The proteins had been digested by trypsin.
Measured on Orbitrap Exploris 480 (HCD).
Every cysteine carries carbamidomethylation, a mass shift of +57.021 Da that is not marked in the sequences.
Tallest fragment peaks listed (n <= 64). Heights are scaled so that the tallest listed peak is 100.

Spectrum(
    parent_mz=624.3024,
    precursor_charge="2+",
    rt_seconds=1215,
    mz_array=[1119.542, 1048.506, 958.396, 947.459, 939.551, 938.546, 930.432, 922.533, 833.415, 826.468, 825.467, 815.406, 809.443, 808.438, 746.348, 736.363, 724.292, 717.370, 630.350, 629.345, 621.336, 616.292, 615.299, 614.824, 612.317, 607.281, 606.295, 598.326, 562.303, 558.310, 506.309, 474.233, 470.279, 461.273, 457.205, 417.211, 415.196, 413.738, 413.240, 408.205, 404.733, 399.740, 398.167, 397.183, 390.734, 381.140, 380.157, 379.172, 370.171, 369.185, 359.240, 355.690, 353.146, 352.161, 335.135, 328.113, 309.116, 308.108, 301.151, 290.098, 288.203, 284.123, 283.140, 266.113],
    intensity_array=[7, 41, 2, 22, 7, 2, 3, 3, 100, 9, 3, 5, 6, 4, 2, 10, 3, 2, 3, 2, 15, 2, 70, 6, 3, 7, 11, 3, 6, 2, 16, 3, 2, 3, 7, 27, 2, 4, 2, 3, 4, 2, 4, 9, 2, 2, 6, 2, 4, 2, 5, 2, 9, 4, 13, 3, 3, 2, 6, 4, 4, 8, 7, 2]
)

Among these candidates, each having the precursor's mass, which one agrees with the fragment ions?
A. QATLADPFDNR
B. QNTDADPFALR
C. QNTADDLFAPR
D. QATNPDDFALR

Answer D: QATNPDDFALR.

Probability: 0.99
Identified fragments: 288.203 y2, 359.240 y3, 506.309 y4, 621.336 y5, 736.363 y6, 833.415 y7, 417.211 y7 2+, 947.459 y8, 474.233 y8 2+, 1048.506 y9, 1119.542 y10, 301.151 b3, 415.196 b4, 815.406 y7-H2O, 408.205 y7-H2O 2+, 930.432 y8-NH3, 283.140 b3-H2O, 284.123 b3-NH3, 397.183 b4-H2O, 398.167 b4-NH3, 724.292 b7-H2O, 615.299 parent-H2O 2+, 328.113 int. PDD